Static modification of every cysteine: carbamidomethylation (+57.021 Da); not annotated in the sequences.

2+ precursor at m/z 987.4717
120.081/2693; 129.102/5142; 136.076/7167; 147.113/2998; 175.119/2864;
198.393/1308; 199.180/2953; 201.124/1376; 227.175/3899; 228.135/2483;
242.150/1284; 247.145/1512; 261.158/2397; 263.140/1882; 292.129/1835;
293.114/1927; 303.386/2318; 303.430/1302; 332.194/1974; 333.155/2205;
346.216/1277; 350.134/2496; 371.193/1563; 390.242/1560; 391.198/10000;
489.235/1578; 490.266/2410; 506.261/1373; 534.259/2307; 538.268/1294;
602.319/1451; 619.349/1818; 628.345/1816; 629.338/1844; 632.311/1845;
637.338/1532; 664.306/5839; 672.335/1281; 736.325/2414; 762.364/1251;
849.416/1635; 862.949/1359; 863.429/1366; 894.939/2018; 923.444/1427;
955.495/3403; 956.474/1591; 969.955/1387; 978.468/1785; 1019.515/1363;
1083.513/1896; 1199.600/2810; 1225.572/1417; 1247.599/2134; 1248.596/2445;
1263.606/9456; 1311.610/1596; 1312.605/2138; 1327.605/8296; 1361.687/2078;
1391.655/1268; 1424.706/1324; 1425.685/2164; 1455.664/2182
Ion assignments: 147.113 y1 +K, 261.158 y3 +GG, 332.194 y4 +A, 736.325 y7 +M(ox)EQ, 849.416 y8 +I, 1083.513 y10 +SF, 1327.605 y12 +PM(ox), 664.306 y12^2, 1455.664 y14 +GA, 227.175 b2 +LL, 390.242 b3 +Y, 978.468 b9, 129.102 y1-H2O, 672.335 y7-CH4SO, 1019.515 y10-CH4SO, 1263.606 y12-CH4SO, 632.311 y12-CH4SO^2, 629.338 b6-H2O, 199.180 a2, 350.134 int YEG, 120.081 imm(F), 136.076 imm(Y)
Assignment: LLYEGAPM(ox)SFIM(ox)EQAGGK - 99%
Mass error: +0.7 ppm
Intensity explained: 47%
Bonds covered: 11 of 17
Order not fixed by the main ion series: G5-A6, P7-M8, M12-Q14

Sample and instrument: Peptides were generated by digestion with trypsin. Which fragmentation method? HCD.